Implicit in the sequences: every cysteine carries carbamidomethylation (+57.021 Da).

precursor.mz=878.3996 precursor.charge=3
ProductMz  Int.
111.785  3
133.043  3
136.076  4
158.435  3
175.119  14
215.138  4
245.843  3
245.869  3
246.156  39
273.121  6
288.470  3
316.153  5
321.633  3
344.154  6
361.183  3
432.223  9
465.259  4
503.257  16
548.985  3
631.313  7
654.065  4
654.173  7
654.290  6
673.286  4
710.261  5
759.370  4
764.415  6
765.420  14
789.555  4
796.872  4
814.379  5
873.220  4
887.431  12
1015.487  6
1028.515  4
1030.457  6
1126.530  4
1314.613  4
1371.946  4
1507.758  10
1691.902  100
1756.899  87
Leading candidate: LDSMEAAATSNEVGNQQQQQAADAR (confidence 90%)
Elemental formula: C103H169N35O44S
Precursor error: -0.5 ppm
Intensity explained: 29%
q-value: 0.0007
Protein match: Ubiquitin-like domain-containing protein (Tb06.4F7.480, Q585Z0)
Protein positions: 121-145
Organism: Trypanosoma brucei
Measured neutral mass: 2632.177 Da
Annotation: y1 = 175.119, y2 = 246.156, b3 = 316.153, y3-NH3 = 344.154, y3 = 361.183, y4 = 432.223, y5 = 503.257, y6 = 631.313, y7 = 759.370, y8 = 887.431, y9 = 1015.487, y10-NH3 = 1126.530, y12 = 1314.613

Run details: Source organism: Trypanosoma brucei. Sample conditions: material: cells; time: bloodstream form. The proteins had been digested by trypsin. Acquisition instrument: Q Exactive. The software merged each recognised isotope cluster into one peak at charge 1.